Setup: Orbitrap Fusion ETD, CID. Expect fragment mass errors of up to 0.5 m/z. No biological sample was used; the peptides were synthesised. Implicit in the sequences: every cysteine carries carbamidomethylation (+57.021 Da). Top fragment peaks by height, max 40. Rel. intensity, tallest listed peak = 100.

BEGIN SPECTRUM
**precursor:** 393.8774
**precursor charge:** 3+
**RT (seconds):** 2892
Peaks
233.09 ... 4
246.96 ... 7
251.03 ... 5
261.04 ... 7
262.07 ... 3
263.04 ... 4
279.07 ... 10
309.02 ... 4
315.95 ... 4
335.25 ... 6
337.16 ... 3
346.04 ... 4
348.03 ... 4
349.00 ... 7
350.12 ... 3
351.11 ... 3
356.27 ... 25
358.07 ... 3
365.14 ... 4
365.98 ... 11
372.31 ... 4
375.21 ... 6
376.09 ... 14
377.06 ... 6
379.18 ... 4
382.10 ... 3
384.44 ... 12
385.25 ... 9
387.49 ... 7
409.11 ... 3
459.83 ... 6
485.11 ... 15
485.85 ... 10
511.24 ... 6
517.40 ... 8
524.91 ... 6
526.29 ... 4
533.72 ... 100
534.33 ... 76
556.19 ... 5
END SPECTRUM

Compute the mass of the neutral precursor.
Taking the proton mass 1.00728 off the m/z and then multiplying by 3 gives 1178.610 Da.

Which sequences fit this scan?
LPYHIFFDK 99%

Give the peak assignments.
279.07 is y4^2 | 356.27 is b3-H2O or y8^3 | 485.11 is y7^2 | 511.24 is b4 | 533.72 is y8^2 | 556.19 is y4

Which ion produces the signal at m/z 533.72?
The signal at m/z 533.72 corresponds to y8^2, namely the last 8 residues (PYHIFFDK), charge 2+.